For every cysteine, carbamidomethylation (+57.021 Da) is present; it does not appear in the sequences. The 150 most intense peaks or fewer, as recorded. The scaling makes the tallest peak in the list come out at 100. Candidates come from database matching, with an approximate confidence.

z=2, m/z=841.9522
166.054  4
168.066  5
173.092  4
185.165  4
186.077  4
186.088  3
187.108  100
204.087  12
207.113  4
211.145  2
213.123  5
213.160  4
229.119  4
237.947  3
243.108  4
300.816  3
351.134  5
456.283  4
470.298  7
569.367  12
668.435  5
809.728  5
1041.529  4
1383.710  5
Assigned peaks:
- 173.092: TA internal
- 185.165: a2
- 186.088: AN internal
- 187.108: y2
- 211.145: LP internal
- 213.160: b2
- 229.119: EV internal
- 243.108: NQ internal
- 456.283: KEVV internal
- 470.298: b4
- 569.367: b5
- 668.435: b6
- 1383.710: b13
Top hit: VIKEVVEDGTANQLPA
Confidence in the match: 90%
Matched intensity: 75%
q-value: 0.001
Protein's organism: Mus musculus
Measured neutral mass: 1681.890 Da

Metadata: The study identifies MHC class II peptides from Francisella tularensis presented by mouse bone marrow-derived dendritic cells infected with the LVS strain or its dsbA deletion mutant, with lipopolysaccharide-stimulated uninfected cells as controls. It also compares the proteomes of in vitro cultured LVS and LVS dsbA mutant bacteria by label-free quantitation. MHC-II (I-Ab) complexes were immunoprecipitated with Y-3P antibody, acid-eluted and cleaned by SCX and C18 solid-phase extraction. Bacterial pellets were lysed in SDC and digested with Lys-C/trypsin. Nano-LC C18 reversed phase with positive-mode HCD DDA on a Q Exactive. These peptides were analyzed without prior protease digestion. Analysis was carried out on Q Exactive.